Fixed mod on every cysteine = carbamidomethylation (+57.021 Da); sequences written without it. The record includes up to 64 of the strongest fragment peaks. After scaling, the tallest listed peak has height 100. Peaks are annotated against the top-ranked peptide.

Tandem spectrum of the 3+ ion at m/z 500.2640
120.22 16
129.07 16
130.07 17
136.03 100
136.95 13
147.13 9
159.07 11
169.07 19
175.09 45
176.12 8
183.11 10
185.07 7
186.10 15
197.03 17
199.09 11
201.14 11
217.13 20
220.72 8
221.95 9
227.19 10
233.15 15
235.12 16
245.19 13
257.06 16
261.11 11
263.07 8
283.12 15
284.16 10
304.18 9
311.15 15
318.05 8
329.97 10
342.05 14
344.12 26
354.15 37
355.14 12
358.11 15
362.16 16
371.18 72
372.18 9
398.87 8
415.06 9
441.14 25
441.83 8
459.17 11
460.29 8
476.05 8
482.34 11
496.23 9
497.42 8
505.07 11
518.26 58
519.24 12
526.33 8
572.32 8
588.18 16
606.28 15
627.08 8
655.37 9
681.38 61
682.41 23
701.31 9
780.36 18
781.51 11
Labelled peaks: immonium Y = 136.03; y1 = 175.09; b3 = 342.05; y3-NH3 = 354.15; y3-NH3+i = 355.14; y3 = 371.18; y3+i = 372.18; b4 = 505.07; y4 = 518.26; y4+i = 519.24; b5-H2O = 588.18; b5 = 606.28; y5 = 681.38; y5+i = 682.41; b6-H2O = 701.31; y6 = 780.36; y6+i = 781.51
Proposed peptides:
1. M[Oxidation]PPYTIVYFPVR, 99%
Theoretical neutral mass: 1497.7690 Da | Precursor error: +0.8 ppm | Backbone bonds with an ion: 8 of 11

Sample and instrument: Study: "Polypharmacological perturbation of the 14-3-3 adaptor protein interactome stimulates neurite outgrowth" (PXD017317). Biological source: Rattus norvegicus. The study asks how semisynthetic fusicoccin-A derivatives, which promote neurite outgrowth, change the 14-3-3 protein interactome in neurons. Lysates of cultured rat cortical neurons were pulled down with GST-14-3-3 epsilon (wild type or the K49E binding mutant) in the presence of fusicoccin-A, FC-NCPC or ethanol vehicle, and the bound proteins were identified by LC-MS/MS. Experimental condition: material: cortical neuron lysate; time: 7 days in vitro; extract: GST-14-3-3 epsilon pull-down. enzyme=trypsin. Instrument of acquisition: Orbitrap Fusion. Fragment tolerance: 0.5 m/z.